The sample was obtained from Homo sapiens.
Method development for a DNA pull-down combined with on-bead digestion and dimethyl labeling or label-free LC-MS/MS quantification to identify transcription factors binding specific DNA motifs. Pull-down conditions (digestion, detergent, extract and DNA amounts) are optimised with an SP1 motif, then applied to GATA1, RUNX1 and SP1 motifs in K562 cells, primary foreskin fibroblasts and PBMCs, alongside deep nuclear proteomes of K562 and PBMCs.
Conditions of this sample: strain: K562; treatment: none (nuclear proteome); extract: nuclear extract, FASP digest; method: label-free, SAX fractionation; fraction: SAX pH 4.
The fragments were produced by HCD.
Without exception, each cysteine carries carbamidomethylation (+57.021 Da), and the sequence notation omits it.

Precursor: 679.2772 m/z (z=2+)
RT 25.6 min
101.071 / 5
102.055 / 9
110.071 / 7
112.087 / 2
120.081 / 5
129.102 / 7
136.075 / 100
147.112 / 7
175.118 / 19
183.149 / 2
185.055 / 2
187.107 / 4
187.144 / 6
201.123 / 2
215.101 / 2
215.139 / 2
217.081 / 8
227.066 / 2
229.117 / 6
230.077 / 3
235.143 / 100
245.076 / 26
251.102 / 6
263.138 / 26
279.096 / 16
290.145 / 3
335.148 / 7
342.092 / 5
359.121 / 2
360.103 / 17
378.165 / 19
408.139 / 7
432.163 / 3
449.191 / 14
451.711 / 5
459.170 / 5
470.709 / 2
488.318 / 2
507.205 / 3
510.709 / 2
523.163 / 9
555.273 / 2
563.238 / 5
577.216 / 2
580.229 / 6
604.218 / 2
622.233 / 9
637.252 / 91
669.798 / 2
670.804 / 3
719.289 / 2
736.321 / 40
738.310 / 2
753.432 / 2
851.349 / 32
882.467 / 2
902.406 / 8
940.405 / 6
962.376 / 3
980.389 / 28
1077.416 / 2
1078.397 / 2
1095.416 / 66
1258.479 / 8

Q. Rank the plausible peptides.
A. VYDEDVGMNCR
Assignment confidence: very strong, 99%

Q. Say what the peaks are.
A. 175.118 y1 +R, 335.148 y2 +C, 449.191 y3 +N, 580.229 y4 +M, 637.252 y5 +G, 736.321 y6 +V, 851.349 y7 +D, 980.389 y8 +E, 1095.416 y9 +D, 1258.479 y10 +Y, 263.138 b2 +VY, 378.165 b3 +D, 507.205 b4 +E, 622.233 b5 +D, 432.163 y3-NH3, 719.289 y6-NH3, 962.376 y8-H2O, 1078.397 y9-NH3, 604.218 b5-H2O, 235.143 a2, 187.107 int. DV-CO, 215.101 int. DV, 217.081 int. DE-CO, 227.066 int. DE-H2O, 245.076 int. DE, 251.102 int. YD-CO, 279.096 int. YD, 342.092 int. DED-H2O, 360.103 int. DED, 408.139 int. YDE, 459.170 int. DEDV, 523.163 int. YDED, 102.055 imm(E), 112.087 imm(R-NH3), 136.075 imm(Y)

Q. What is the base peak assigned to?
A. Peak m/z 235.143 -> a2: the first 2 residues (VY), charge 1+, minus CO.

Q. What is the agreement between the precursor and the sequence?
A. Taking 679.2792 as the calculated m/z, the error equals -2.9 ppm.